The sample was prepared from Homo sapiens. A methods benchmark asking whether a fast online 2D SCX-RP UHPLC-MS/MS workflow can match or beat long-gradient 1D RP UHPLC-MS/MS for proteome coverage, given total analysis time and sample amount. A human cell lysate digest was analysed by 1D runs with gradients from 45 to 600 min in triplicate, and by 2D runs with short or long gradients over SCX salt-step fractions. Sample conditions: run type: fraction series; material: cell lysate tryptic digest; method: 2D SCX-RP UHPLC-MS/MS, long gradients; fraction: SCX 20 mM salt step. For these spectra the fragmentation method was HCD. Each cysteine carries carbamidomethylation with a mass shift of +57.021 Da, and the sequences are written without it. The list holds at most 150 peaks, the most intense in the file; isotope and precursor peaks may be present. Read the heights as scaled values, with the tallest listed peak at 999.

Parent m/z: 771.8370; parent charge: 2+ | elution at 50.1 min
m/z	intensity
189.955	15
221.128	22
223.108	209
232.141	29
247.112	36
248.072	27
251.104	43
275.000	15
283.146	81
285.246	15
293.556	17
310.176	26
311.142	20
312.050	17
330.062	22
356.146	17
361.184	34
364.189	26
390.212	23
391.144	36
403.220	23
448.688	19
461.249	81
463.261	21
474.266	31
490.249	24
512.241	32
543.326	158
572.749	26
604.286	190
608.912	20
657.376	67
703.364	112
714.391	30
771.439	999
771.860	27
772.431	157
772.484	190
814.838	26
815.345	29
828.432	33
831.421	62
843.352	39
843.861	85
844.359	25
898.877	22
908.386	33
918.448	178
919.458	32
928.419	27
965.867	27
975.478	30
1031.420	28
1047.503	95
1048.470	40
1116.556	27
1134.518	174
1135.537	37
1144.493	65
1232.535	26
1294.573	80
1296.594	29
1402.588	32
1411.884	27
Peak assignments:
- y(2) +PM, 247.112
- y(3) +R, 403.220
- y(4) +S, 490.249
- y(5) +N, 604.286
- y(6) +V, 703.364
- y(7) +Q, 831.421
- y(8) +S, 918.448
- y(9) +E, 1047.503
- y(10) +S, 1134.518
- y(11) +C, 1294.573
- b(11), 1296.594
- b(3)-18, 391.144
- a(2), 221.128
- y(8) iso1, 919.458
First choice: FTCSESQVNSRPM
Confidence: firm, 99%
Alternative assignments: nothing close
Mods: only the fixed ones; Chemical formula: C62H99N19O23S2; Calculated monoisotopic mass: 1541.6603 Da; Error: -0.5 ppm; Bond coverage: 10 of 12; Source protein: Cation-independent mannose-6-phosphate receptor (IGF2R, P11717); Position in protein: 1474-1486; Organism: Homo sapiens; Precursor neutral mass: 1541.659 Da